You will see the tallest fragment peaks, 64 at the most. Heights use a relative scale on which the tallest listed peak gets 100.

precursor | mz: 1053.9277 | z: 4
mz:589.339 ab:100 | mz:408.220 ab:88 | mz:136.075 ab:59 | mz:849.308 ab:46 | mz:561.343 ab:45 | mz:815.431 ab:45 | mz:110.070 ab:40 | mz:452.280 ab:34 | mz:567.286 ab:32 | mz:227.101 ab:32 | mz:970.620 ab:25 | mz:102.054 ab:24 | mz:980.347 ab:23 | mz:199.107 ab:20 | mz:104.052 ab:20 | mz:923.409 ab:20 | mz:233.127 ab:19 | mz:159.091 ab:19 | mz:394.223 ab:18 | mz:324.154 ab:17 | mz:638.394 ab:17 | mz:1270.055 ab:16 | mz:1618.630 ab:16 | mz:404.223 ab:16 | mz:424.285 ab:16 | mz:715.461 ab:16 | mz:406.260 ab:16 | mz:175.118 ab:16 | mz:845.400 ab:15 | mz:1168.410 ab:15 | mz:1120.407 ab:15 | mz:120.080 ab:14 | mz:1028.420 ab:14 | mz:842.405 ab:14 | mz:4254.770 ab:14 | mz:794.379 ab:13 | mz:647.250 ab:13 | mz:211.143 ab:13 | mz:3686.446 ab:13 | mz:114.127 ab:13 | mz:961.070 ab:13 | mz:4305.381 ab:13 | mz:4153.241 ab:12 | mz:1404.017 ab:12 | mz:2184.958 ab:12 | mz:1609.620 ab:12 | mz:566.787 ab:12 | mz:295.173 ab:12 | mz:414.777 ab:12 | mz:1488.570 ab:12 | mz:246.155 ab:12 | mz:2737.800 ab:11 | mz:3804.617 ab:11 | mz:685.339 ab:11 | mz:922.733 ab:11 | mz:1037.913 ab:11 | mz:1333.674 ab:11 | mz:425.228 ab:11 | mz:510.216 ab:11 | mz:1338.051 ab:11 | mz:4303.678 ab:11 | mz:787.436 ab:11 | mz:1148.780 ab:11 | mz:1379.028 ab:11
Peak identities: [(175.118, "y1+"), (246.155, "y2+"), (404.223, "y4+"), (647.250, "y5+"), (849.308, "y7+"), (980.347, "y8+"), (1168.410, "y10+"), (452.280, "b1+"), (589.339, "b2+"), (295.173, "b2++"), (815.431, "b4+"), (408.220, "b4++"), (566.787, "b7++"), (424.285, "a1+"), (561.343, "a2+"), (787.436, "a4+"), (199.107, "internal PE-CO"), (227.101, "internal PE"), (324.154, "internal PEP"), (102.054, "immonium E"), (104.052, "immonium M"), (110.070, "immonium H"), (120.080, "immonium F"), (136.075, "immonium Y"), (567.286, "b7++ M+1")]
Candidate: (+304.21)-FHPEPYGLEDDQRSM(+15.99)GYDDLDY(+79.97)GMMSDY(+79.97)GTAR via the M+1 peak (low, 50%); alternatively (+304.21)-FHPEPYGLEDDQRSM(+15.99)GY(+79.97)DDLDYGMMSDY(+79.97)GTAR via the M+1 peak (very low, 35%)
Protein: Catenin delta-1 (CTNND1, O60716)
Location: 275-306
Protein's organism: Homo sapiens

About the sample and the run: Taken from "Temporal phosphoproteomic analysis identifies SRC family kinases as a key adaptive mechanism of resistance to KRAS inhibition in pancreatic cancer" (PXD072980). Taxonomy: Homo sapiens. Cleavage enzyme: trypsin. Setup: Orbitrap Exploris 480, HCD.